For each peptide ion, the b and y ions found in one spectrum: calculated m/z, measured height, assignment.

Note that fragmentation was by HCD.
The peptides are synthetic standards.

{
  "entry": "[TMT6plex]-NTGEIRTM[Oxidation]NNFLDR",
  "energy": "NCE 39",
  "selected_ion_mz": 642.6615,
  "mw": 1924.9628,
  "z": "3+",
  "mass_to_charge": [175.12,290.15,344.21,403.23,445.26,450.76,501.28,502.28,550.30,574.80,631.32,631.82,648.33,664.34,688.84,744.41,762.38,778.38,876.43],
  "h": [1000,73,127,55,91,91,18,127,55,18,636,36,127,55,73,109,36,73,18],
  "ion": ["y1+","y2+","b1+","y3+","b2+","b6++","b7++","b3+","y4+","b8++","b4+","b9++","y10++","y5+","b10++","b5+","b11++","y6+","b13++"]
}

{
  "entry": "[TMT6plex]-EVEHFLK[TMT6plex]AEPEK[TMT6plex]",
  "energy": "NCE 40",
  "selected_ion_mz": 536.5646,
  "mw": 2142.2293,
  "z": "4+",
  "mass_to_charge": [301.69,359.21,362.70,376.28,436.23,447.94,458.28,471.61,492.77,505.32,514.63,580.36,587.32,602.37,636.90,706.92,710.43,724.38,731.41,771.44,802.45,871.45],
  "h": [80,170,910,300,160,250,220,90,40,170,60,260,1000,650,280,30,170,230,50,30,70,30],
  "ion": ["y3++","b1+","b4++","y1+","b5++","b7+++","b2+","b8+++","b6++","y2+","b9+++","y6++","b3+","y3+","y7++","b8++","y8++","b4+","y4+","b9++","y5+","b5+"]
}

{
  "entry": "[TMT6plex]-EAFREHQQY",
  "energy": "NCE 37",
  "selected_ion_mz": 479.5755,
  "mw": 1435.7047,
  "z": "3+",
  "mass_to_charge": [182.08,359.21,367.21,430.25,431.73,500.26,564.29,577.32,628.32,862.46,999.52],
  "h": [190,90,180,120,320,1000,320,80,40,60,60],
  "ion": ["y1+","b1+","b4++","b2+","b5++","b6++","b7++","b3+","b8++","b5+","b6+"]
}

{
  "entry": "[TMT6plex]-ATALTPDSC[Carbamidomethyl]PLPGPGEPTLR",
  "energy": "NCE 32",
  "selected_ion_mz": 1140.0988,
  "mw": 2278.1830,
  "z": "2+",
  "mass_to_charge": [175.12,288.20,301.21,402.26,473.29,486.30,586.38,615.35,687.42,769.42,796.89,826.44,847.41,899.50,923.49,986.54,1036.58,1133.63,1146.57,1243.62,1293.66,1356.70,1380.69,1495.72,1592.77,1693.82,1806.91],
  "h": [100,20,240,230,450,360,690,20,1000,80,30,50,10,350,490,50,20,180,120,20,40,170,270,20,320,70,30],
  "ion": ["y1+","y2+","b1+","b2+","b3+","y4+","b4+","y5+","b5+","y7+","y15++","y8+","y16++","b7+","y9+","b8+","y10+","y11+","b9+","b10+","y12+","b11+","y13+","y14+","y15+","y16+","y17+"]
}

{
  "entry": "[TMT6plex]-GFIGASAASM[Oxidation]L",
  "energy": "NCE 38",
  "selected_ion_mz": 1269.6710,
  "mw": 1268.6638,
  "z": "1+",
  "mass_to_charge": [279.14,287.19,366.17,434.26,547.34,604.37,675.40,762.43,833.47,904.51,991.54],
  "h": [20,370,10,1000,450,620,520,620,350,300,150],
  "ion": ["y2+","b1+","y3+","b2+","b3+","b4+","b5+","b6+","b7+","b8+","b9+"]
}

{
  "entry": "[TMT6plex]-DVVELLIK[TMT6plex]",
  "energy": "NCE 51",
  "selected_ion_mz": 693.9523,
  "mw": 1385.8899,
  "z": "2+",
  "mass_to_charge": [345.20,376.28,444.27,489.36,543.33,602.44,672.38,785.46],
  "h": [1000,170,450,60,300,30,450,70],
  "ion": ["b1+","y1+","b2+","y2+","b3+","y3+","b4+","b5+"]
}

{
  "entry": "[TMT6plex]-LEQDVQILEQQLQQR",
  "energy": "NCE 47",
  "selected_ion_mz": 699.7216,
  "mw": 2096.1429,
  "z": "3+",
  "mass_to_charge": [175.12,303.18,343.25,431.24,472.30,544.32,600.36,672.38,715.38,800.44,814.45,929.48,942.51,1042.56,1055.59,1155.65],
  "h": [180,60,160,100,210,100,130,80,1000,100,200,100,210,80,30,30],
  "ion": ["y1+","y2+","b1+","y3+","b2+","y4+","b3+","y5+","b4+","y6+","b5+","y7+","b6+","y8+","b7+","y9+"]
}

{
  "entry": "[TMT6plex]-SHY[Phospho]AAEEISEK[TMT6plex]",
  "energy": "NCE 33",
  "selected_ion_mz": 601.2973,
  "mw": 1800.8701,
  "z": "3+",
  "mass_to_charge": [227.63,296.68,317.20,349.15,353.22,376.28,384.67,420.19,454.26,484.71,505.32,549.23,592.35,605.77,649.29,697.29,705.43,768.33,834.48,839.37,963.52,968.41,1034.56,1097.45],
  "h": [20,30,10,190,20,290,460,410,90,590,260,850,1000,80,20,40,270,70,120,90,40,80,20,110],
  "ion": ["b2++","y3++","b1+","b3++","y4++","y1+","b4++","b5++","b2+","b6++","y2+","b7++","y3+","b8++","b9++","b3+","y4+","b4+","y5+","b5+","y6+","b6+","y7+","b7+"]
}

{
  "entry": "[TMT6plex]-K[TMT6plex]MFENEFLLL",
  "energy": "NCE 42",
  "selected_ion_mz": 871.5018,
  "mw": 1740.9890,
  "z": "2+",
  "mass_to_charge": [245.19,554.81,587.43,619.34,692.87,718.47,749.41,865.54,994.58,1108.62,1237.67,1384.73],
  "h": [40,460,80,1000,190,40,20,40,50,50,90,20],
  "ion": ["y2+","b5++","b1+","b6++","b7++","b2+","b8++","b3+","b4+","b5+","b6+","b7+"]
}

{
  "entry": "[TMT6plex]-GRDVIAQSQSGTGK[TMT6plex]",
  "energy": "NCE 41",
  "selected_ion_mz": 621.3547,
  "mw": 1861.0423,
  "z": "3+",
  "mass_to_charge": [279.66,287.19,329.20,376.28,385.74,421.26,433.30,443.29,485.29,528.80,534.34,558.32,591.37,592.83,636.35,657.39,664.86,678.40,743.89,770.47,788.44,806.46,841.51,893.49,969.57,1056.60,1092.58,1184.66],
  "h": [740,40,220,310,300,350,780,50,720,320,350,160,830,370,150,100,100,1000,40,170,40,180,260,400,240,100,60,40],
  "ion": ["b3++","b1+","b4++","y1+","b5++","b6++","y2+","b2+","b7++","b8++","y3+","b3+","y4+","b9++","b10++","b4+","b11++","y5+","b13++","b5+","y13++","y6+","b6+","y7+","b7+","b8+","y9+","b9+"]
}

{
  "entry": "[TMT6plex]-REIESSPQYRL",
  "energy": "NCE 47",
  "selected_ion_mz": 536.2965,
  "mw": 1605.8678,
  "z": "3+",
  "mass_to_charge": [132.10,193.64,258.16,288.20,314.70,338.69,379.22,386.27,422.74,451.27,466.26,514.78,515.31,578.81,579.32,628.40,660.34,676.38,757.44,763.41,844.47,850.44,931.50,979.48,1092.57,1156.62,1221.61],
  "h": [50,400,540,100,110,110,430,100,310,310,1000,90,130,180,360,30,80,380,70,80,50,130,60,90,20,10,20],
  "ion": ["y1+","b1++","b2++","y2+","b3++","y5++","b4++","b1+","b5++","y3+","b6++","b7++","b2+","b8++","y4+","b3+","b9++","y5+","b4+","y6+","b5+","y7+","b6+","y8+","y9+","b8+","y10+"]
}

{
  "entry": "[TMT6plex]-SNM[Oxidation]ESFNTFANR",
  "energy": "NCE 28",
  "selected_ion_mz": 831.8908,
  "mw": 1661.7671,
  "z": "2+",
  "mass_to_charge": [175.12,289.16,317.20,360.20,431.25,507.27,608.32,707.32,722.36,794.36,869.43,941.42,956.46,1055.47,1085.50,1156.51,1303.58],
  "h": [1000,121,636,121,344,232,192,101,162,131,182,111,667,111,333,101,91],
  "ion": ["y1+","y2+","b1+","y3+","b2+","y4+","y5+","b4+","y6+","b5+","y7+","b6+","y8+","b7+","y9+","b8+","b9+"]
}

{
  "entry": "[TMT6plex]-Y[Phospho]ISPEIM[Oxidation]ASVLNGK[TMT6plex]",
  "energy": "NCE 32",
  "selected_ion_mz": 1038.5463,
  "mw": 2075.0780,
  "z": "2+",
  "mass_to_charge": [376.28,433.30,473.20,547.34,586.28,660.42,673.32,702.39,759.49,846.52,899.41,917.56,1012.50,1064.60,1159.53,1177.68,1230.57,1403.78,1490.81,1603.89],
  "h": [620,710,1000,720,770,710,930,50,250,390,510,380,480,210,110,120,60,360,190,80],
  "ion": ["y1+","y2+","b1+","y3+","b2+","y4+","b3+","y11++","y5+","y6+","b5+","y7+","b6+","y8+","b7+","y9+","b8+","y11+","y12+","y13+"]
}